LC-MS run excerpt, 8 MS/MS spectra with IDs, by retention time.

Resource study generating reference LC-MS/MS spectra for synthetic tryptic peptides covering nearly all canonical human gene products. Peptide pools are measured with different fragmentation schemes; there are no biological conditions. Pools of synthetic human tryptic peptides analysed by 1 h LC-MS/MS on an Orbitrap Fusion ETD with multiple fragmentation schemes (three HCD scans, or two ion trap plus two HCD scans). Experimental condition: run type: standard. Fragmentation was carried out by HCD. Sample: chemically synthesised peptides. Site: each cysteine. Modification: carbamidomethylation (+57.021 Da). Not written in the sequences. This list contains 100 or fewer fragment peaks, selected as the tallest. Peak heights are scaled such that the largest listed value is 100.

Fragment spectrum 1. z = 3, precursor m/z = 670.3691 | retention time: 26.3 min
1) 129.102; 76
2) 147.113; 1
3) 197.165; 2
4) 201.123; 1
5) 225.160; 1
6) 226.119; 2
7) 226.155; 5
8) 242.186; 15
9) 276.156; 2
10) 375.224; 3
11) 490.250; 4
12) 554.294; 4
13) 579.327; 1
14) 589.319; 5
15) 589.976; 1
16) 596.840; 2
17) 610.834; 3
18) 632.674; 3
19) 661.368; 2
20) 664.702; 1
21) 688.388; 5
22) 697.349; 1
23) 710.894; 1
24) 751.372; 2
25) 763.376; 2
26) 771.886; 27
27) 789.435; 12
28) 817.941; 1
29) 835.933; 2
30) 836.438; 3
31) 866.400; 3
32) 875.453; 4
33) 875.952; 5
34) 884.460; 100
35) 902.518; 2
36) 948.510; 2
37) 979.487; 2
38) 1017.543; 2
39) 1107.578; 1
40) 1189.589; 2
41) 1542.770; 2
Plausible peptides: {"IKPKPQQGDDITVVDVEK": "99%"}
Cleavages seen: 14 of 17
Order taken from the database: P5-Q7, G8-D9
Peak identities: y1-H2O at 129.102, y1 at 147.113, int(TV) at 201.123, b2-NH3 at 225.160, int(PQ) at 226.119, int(KP) at 226.155, b2 at 242.186, y2 at 276.156, y3 at 375.224, y4 at 490.250, b10²⁺ at 554.294, int(PKPQQ) at 579.327, y5 at 589.319, y16³⁺ at 589.976, b11²⁺ at 610.834, y17³⁺ at 632.674, y6 at 688.388, b13²⁺ at 710.894, y14-NH3²⁺ at 763.376, y14²⁺ at 771.886, y7 at 789.435, b15²⁺ at 817.941, y15²⁺ at 835.933, y15²⁺ M+1 at 836.438, y16-H2O²⁺ at 875.453, y16-NH3²⁺ at 875.952, y16²⁺ at 884.460, y8 at 902.518, y17²⁺ at 948.510, y9 at 1017.543, b10 at 1107.578, y11 at 1189.589, y14 at 1542.770

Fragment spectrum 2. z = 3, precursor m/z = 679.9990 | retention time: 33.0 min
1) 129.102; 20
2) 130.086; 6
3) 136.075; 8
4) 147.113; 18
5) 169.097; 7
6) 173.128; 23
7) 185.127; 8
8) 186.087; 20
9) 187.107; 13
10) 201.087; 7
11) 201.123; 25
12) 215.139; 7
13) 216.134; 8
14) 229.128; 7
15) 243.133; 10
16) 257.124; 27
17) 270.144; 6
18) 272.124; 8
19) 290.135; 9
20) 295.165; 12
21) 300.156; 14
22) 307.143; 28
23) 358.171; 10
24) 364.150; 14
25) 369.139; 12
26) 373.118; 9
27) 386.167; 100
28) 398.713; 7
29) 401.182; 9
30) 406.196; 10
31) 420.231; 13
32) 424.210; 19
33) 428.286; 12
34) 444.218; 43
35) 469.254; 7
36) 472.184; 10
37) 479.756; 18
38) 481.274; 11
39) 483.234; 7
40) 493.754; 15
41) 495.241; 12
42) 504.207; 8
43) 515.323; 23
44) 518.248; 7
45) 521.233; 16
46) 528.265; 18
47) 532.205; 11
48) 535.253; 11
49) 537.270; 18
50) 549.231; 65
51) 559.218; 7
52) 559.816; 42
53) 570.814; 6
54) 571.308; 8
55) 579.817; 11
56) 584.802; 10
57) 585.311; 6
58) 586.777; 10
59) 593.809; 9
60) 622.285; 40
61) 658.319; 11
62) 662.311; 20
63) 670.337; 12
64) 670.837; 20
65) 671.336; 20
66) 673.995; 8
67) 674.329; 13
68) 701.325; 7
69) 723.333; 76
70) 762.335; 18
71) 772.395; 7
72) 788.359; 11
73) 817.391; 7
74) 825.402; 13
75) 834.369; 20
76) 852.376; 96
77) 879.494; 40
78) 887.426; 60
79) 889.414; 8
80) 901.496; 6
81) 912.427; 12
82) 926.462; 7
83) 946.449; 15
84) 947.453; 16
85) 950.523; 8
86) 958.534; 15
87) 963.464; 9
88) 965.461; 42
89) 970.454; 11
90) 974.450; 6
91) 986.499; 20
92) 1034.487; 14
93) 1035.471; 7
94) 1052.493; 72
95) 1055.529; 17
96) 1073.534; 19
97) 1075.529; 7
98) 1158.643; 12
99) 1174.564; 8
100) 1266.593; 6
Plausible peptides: {"VSKISPCDVSLETSDICK": "99%"}
Cleavages seen: 14 of 17
Order taken from the database: V1-S2, K3-I4, P6-C7
Peak identities: y1-H2O at 129.102, y1-NH3 at 130.086, y1 at 147.113, b2-H2O at 169.097, int(IS-CO) at 173.128, b2 at 187.107, int(IS) at 201.123, int(LE-CO) at 215.139, int(SK) at 216.134, int(LE) at 243.133, y2 at 307.143, int(PCD) at 373.118, y3 at 420.231, b4 at 428.286, b8²⁺ at 444.218, int(PCDV) at 472.184, y8²⁺ at 483.234, b9²⁺ at 493.754, b5 at 515.323, b10-H2O²⁺ at 528.265, y4 at 535.253, b10²⁺ at 537.270, int(PCDVS) at 559.218, b11-H2O²⁺ at 584.802, b11²⁺ at 593.809, y5 at 622.285, precursor-H2O³⁺ at 673.995, precursor-NH3³⁺ at 674.329, y6 at 723.333, y13²⁺ at 762.335, b7 at 772.395, y7-H2O at 834.369, y7 at 852.376, b8 at 887.426, b17²⁺ at 946.449, y8-H2O at 947.453, y8 at 965.461, b9 at 986.499, y9-H2O at 1034.487, y9-NH3 at 1035.471, y9 at 1052.493, b10-H2O at 1055.529, b10 at 1073.534, y11 at 1266.593

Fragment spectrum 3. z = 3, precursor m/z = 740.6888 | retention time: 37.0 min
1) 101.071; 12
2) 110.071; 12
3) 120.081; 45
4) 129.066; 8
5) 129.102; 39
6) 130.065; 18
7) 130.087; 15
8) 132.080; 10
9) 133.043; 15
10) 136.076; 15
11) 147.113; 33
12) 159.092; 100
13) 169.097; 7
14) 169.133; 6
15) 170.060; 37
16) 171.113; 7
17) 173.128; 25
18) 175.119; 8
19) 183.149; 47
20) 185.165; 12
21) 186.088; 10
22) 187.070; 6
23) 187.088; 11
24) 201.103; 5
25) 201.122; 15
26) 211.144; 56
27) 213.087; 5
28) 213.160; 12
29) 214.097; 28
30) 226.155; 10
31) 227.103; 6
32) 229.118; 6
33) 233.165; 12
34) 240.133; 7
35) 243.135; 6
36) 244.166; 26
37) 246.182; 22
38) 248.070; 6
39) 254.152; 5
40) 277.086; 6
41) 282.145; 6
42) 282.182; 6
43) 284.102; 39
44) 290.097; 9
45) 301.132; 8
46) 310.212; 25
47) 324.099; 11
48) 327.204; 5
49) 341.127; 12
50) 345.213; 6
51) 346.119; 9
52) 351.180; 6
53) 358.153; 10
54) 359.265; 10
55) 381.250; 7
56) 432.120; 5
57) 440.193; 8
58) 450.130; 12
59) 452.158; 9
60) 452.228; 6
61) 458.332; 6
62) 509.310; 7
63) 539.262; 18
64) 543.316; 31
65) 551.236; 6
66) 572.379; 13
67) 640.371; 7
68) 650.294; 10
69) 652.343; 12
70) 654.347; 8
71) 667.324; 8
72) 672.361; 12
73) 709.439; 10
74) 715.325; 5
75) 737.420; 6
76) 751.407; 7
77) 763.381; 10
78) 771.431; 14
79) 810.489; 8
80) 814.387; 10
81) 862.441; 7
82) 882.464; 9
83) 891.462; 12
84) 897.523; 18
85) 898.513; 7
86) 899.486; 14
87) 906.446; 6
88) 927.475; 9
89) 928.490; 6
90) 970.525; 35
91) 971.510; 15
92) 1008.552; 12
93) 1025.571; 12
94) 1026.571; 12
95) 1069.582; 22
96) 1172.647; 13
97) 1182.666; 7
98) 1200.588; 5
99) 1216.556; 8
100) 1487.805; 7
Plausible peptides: {"WNGQCSSDLFQSTHNVIVK": "99%"}
Cleavages seen: 13 of 18
Order taken from the database: W1-N2, Q4-S6, S7-L9
Peak identities: Q immonium at 101.071, H immonium at 110.071, F immonium at 120.081, y1-H2O at 129.102, y1-NH3 at 130.087, C(cam) immonium at 133.043, y1 at 147.113, W immonium at 159.092, y2 at 246.182, b2-NH3 at 284.102, int(SSD) at 290.097, b2 at 301.132, int(NVI) at 327.204, b3-NH3 at 341.127, int(GQC) at 346.119, int(HNV) at 351.180, b3 at 358.153, y3 at 359.265, int(STHN) at 440.193, int(CSSD) at 450.130, int(THNV) at 452.228, y4 at 458.332, y5 at 572.379, y6 at 709.439, y7 at 810.489, y8 at 897.523, y9-NH3 at 1008.552, y9 at 1025.571, y9 M+1 at 1026.571, y10 at 1172.647, y13 at 1487.805

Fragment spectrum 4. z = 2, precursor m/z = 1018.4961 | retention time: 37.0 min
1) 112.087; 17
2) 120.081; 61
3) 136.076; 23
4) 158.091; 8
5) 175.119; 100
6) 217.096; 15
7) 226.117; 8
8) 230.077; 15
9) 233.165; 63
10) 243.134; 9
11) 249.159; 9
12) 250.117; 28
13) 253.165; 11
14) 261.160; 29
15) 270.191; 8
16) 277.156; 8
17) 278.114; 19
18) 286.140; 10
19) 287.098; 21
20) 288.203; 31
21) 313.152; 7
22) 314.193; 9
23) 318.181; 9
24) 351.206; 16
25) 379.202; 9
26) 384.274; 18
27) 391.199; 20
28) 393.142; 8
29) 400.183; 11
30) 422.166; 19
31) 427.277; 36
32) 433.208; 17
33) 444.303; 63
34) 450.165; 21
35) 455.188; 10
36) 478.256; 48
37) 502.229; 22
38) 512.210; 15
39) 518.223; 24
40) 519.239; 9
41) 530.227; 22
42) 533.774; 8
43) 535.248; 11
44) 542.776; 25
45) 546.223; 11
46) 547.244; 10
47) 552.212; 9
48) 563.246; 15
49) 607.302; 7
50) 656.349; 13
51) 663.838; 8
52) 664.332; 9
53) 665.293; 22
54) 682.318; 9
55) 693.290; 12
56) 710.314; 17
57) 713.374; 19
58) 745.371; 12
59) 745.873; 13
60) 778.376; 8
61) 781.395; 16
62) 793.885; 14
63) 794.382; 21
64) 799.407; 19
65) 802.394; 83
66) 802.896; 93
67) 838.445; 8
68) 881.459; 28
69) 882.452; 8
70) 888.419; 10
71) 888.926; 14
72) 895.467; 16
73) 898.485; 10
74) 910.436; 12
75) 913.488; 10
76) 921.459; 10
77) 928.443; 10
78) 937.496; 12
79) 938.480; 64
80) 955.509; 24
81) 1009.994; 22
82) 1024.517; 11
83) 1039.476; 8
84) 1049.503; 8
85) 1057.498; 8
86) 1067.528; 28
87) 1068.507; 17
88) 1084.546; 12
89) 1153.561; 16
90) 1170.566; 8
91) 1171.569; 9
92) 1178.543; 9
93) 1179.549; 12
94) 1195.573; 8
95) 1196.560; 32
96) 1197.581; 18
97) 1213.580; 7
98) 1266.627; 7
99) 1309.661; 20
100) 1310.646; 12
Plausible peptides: {"FLGDNYLEEGPAGNDIRR": "99%"}
Cleavages seen: 11 of 17
Order taken from the database: F1-L2, P11-D15, I16-R17
Peak identities: R-NH3 immonium at 112.087, F immonium at 120.081, Y immonium at 136.076, y1-NH3 at 158.091, y1 at 175.119, int(GPA) at 226.117, int(DN) at 230.077, a2 at 233.165, int(LE) at 243.134, int(YL-CO) at 249.159, int(NY-CO) at 250.117, b2 at 261.160, int(IR) at 270.191, int(YL) at 277.156, int(NY) at 278.114, int(LGD) at 286.140, int(GDN) at 287.098, y2-NH3 at 314.193, b3 at 318.181, int(NYL) at 391.199, int(DNY) at 393.142, int(LGDN) at 400.183, y3-NH3 at 427.277, b4 at 433.208, y3 at 444.303, int(GDNY) at 450.165, int(PAGND) at 455.188, y9²⁺ at 478.256, b5-NH3 at 530.227, y10-H2O²⁺ at 533.774, y10²⁺ at 542.776, y11²⁺ at 607.302, y5-NH3 at 656.349, y12²⁺ at 663.838, a6 at 682.318, b6-NH3 at 693.290, b6 at 710.314, y6-NH3 at 713.374, y13²⁺ at 745.371, y13²⁺ M+1 at 745.873, y14-NH3²⁺ at 793.885, y14-NH3²⁺ M+1 at 794.382, y14²⁺ at 802.394, y14²⁺ M+1 at 802.896, y8-NH3 at 881.459, y16²⁺ at 888.419, y16²⁺ M+1 at 888.926, y8 at 898.485, y9-H2O at 937.496, y9-NH3 at 938.480, y9 at 955.509, y10-NH3 at 1067.528, y10 at 1084.546, y11-H2O at 1195.573, y11-NH3 at 1196.560

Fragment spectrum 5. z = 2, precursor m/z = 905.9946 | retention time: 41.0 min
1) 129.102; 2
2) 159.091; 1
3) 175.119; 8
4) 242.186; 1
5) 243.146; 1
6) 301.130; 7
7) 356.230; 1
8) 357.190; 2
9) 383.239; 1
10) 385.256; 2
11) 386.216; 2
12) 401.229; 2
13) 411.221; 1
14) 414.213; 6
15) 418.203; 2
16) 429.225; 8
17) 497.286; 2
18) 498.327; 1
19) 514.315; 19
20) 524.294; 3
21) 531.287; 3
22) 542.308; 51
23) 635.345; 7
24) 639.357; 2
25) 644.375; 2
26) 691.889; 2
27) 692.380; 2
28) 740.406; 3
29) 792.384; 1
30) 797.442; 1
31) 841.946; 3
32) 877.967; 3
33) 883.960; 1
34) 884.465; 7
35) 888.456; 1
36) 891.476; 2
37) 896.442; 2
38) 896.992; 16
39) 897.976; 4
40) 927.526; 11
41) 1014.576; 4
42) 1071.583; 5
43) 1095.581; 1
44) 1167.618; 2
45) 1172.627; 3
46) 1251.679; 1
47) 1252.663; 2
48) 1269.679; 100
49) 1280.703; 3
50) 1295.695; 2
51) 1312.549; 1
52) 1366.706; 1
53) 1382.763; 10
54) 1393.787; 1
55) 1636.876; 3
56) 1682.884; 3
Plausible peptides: {"KGGWLPTGSPSVILQDR": "99%"}
Cleavages seen: 12 of 16
Order taken from the database: P10-V12, Q15-D16
Peak identities: W immonium at 159.091, y1 at 175.119, b3 at 243.146, int(GGW) at 301.130, int(GWL) at 357.190, a4 at 401.229, b4-H2O at 411.221, int(GGWL) at 414.213, y3 at 418.203, b4 at 429.225, a5 at 514.315, b5-H2O at 524.294, y4 at 531.287, b5 at 542.308, y12²⁺ at 635.345, b6 at 639.357, y5 at 644.375, y13²⁺ at 691.889, b7 at 740.406, b8 at 797.442, y16²⁺ at 841.946, b9 at 884.465, precursor-H2O²⁺ at 896.992, y8 at 927.526, y10 at 1071.583, b12 at 1167.618, y11 at 1172.627, y12-H2O at 1251.679, y12-NH3 at 1252.663, y12 at 1269.679, b13 at 1280.703, y13 at 1382.763, b14 at 1393.787, b16 at 1636.876, y16 at 1682.884

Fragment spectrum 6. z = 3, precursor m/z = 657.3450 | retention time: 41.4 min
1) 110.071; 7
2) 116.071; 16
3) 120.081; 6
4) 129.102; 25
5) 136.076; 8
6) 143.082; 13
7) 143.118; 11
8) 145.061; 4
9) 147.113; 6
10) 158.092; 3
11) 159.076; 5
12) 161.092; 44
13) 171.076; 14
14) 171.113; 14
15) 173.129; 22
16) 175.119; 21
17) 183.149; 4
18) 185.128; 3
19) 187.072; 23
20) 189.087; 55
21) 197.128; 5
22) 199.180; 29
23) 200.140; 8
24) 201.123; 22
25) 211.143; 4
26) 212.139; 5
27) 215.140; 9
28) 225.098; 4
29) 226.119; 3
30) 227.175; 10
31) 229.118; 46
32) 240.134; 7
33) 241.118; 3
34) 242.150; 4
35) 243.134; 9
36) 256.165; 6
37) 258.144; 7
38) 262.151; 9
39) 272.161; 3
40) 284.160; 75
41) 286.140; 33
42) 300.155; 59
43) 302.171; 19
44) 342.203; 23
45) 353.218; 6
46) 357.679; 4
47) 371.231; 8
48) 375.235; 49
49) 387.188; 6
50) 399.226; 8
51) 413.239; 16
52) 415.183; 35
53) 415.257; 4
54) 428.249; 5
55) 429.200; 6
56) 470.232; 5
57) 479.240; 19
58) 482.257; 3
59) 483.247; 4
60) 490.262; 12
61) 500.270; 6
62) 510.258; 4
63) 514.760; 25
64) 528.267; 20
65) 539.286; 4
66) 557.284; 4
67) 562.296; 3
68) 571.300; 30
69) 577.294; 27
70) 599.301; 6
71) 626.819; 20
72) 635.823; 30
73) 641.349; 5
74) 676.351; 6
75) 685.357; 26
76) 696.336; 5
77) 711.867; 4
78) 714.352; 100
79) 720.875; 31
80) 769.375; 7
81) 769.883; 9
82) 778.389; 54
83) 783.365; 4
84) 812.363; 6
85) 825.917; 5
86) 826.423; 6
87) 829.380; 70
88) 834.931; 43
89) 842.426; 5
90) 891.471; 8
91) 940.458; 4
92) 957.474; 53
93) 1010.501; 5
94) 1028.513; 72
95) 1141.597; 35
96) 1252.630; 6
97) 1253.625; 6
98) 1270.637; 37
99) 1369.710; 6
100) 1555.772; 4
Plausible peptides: {"TSIIDAVELAKDHSDLSR": "99%"}
Cleavages seen: 16 of 17
Order taken from the database: T1-S2
Peak identities: H immonium at 110.071, int(AV-CO) at 143.118, y1-NH3 at 158.092, int(DA-CO) at 159.076, a2 at 161.092, b2-H2O at 171.076, int(AV) at 171.113, int(SI-CO) at 173.129, y1 at 175.119, int(LA) at 185.128, int(DA) at 187.072, b2 at 189.087, int(II-CO) at 199.180, int(AK) at 200.140, int(SI) at 201.123, int(EL-CO) at 215.140, int(HS) at 225.098, int(II) at 227.175, int(ID) at 229.118, int(EL) at 243.134, y2 at 262.151, b3-H2O at 284.160, int(DAV) at 286.140, int(IDA) at 300.155, b3 at 302.171, int(IID) at 342.203, y6²⁺ at 357.679, y3 at 375.235, int(IDAV) at 399.226, int(IIDA) at 413.239, int(DAVE) at 415.183, b4 at 415.257, int(LAKD) at 428.249, y8-H2O²⁺ at 470.232, y8²⁺ at 479.240, y4 at 490.262, y9²⁺ at 514.760, y10-H2O²⁺ at 562.296, y10²⁺ at 571.300, y5 at 577.294, y11-H2O²⁺ at 626.819, y11²⁺ at 635.823, y12-H2O²⁺ at 676.351, y12²⁺ at 685.357, y6-H2O at 696.336, y13-H2O²⁺ at 711.867, y6 at 714.352, y13²⁺ at 720.875, y14-NH3²⁺ at 769.883, y14²⁺ at 778.389, y15-NH3²⁺ at 826.423, y7 at 829.380, y15²⁺ at 834.931, y16²⁺ at 891.471, y8 at 957.474, y9-H2O at 1010.501, y9 at 1028.513, y10 at 1141.597, y11-H2O at 1252.630, y11-H2O M+1 at 1253.625, y11 at 1270.637, y12 at 1369.710, y14 at 1555.772

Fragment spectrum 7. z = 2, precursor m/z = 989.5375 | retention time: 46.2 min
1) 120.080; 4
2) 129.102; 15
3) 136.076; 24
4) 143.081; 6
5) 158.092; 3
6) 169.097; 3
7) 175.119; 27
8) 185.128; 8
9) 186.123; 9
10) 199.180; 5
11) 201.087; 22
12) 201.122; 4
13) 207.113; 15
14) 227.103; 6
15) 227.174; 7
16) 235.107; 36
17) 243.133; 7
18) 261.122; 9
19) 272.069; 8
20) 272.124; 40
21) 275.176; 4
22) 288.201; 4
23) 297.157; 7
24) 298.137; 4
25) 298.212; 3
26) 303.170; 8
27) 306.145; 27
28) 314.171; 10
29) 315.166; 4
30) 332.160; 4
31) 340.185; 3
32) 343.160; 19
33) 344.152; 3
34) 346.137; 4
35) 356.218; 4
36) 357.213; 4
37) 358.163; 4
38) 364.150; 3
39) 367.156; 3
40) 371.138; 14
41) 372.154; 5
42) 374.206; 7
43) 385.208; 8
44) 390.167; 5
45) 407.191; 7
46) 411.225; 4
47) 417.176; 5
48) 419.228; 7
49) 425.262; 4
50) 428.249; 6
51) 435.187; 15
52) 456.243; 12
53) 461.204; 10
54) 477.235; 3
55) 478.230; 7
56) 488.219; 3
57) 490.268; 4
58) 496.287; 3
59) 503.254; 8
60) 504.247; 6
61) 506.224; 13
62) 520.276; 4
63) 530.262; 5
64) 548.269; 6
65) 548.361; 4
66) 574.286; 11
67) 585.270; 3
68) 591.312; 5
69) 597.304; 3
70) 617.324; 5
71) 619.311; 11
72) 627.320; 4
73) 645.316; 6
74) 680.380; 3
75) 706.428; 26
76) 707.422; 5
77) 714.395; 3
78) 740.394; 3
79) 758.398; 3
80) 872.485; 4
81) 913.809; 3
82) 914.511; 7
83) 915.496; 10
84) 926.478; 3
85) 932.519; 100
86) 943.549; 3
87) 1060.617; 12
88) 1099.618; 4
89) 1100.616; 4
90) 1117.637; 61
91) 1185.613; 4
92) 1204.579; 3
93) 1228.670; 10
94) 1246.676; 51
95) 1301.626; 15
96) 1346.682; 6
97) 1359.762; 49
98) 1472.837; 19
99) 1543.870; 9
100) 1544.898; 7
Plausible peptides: {"YAAEALLEGKPEGTFLLR": "99%"}
Cleavages seen: 13 of 17
Order taken from the database: Y1-A2, P11-E12, G13-T14, F15-L16
Peak identities: F immonium at 120.080, Y immonium at 136.076, int(AA) at 143.081, y1-NH3 at 158.092, y1 at 175.119, int(AL) at 185.128, int(GK) at 186.123, int(LL-CO) at 199.180, int(AE) at 201.087, a2 at 207.113, int(PE) at 227.103, int(LL) at 227.174, b2 at 235.107, int(LE) at 243.133, int(AAE) at 272.124, y2 at 288.201, int(EGK-H2O) at 297.157, int(ALL) at 298.212, b3 at 306.145, int(EAL) at 314.171, int(EGK) at 315.166, int(AAEA) at 343.160, int(LLE) at 356.218, int(AEAL) at 385.208, a4 at 407.191, b4-H2O at 417.176, int(GTFL) at 419.228, int(LEGK) at 428.249, b4 at 435.187, a5 at 478.230, b5-H2O at 488.219, b5 at 506.224, y4 at 548.361, a6 at 591.312, b6 at 619.311, y12²⁺ at 680.380, y6 at 706.428, y16²⁺ at 872.485, y8-H2O at 914.511, y8-NH3 at 915.496, y8 at 932.519, y9 at 1060.617, y10-H2O at 1099.618, y10-NH3 at 1100.616, y10 at 1117.637, y11-H2O at 1228.670, y11 at 1246.676, y12 at 1359.762, y13 at 1472.837, y14 at 1543.870

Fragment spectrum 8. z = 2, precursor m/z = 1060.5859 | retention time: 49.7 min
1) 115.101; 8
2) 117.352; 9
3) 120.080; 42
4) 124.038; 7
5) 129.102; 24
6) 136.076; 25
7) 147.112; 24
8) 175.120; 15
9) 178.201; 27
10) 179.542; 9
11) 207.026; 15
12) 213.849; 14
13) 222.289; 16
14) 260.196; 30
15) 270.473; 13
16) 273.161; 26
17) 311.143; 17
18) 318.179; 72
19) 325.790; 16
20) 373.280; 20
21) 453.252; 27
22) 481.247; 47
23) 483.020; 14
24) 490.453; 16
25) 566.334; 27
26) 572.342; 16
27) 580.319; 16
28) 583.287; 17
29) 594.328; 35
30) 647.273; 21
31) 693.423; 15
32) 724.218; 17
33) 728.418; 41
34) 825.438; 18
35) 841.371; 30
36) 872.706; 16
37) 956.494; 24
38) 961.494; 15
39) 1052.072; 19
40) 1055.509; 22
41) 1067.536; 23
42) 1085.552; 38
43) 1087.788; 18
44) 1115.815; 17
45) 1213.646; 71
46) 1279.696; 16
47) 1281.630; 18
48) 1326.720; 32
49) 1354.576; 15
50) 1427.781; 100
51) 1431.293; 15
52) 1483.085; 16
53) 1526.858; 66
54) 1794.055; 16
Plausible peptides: {"GLFYLVTIKENNPEEILK": "99%"}
Cleavages seen: 12 of 17
Order taken from the database: G1-F3, P13-E15
Peak identities: F immonium at 120.080, y1-H2O at 129.102, Y immonium at 136.076, y1 at 147.112, y2 at 260.196, b3 at 318.179, y3 at 373.280, a4 at 453.252, b4 at 481.247, a5 at 566.334, b5 at 594.328, y6 at 728.418, y7-NH3 at 825.438, y8 at 956.494, precursor-NH3²⁺ at 1052.072, y9-H2O at 1067.536, y9 at 1085.552, y10 at 1213.646, y11 at 1326.720, y12 at 1427.781, y13 at 1526.858